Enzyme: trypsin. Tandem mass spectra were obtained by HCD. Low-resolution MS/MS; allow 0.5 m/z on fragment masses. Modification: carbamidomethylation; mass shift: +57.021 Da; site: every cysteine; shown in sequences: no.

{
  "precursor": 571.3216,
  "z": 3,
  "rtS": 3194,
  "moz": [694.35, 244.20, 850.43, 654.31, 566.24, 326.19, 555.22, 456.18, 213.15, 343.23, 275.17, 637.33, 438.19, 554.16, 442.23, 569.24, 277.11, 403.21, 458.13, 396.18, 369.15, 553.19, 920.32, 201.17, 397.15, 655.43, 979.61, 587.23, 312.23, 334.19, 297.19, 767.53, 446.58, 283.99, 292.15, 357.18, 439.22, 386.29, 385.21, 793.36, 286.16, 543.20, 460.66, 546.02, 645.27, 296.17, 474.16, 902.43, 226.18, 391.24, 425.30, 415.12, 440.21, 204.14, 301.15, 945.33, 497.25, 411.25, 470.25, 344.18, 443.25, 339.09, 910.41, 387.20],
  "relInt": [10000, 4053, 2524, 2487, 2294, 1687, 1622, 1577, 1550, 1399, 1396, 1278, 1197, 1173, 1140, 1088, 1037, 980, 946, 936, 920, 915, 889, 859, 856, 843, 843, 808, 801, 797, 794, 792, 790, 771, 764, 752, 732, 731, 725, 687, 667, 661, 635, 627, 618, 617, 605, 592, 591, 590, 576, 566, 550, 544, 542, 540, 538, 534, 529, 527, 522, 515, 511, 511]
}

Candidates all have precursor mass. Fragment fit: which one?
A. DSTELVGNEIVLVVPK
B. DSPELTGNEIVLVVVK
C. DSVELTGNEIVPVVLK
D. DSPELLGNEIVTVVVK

A fits best. Count of matched b and y ions: 9 for A, 1 for B, 6 for C and 1 for D.

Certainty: firm
Fragment ions:
y2	244.20
y6	654.31
y3-NH3	326.19
y5	555.22
y3	343.23
y6-NH3	637.33
y4	442.23
y6 isotope	655.43
y7	767.53
b6	645.27
y2-H2O	226.18
y4-NH3	425.30
b4-H2O	415.12
b9	945.33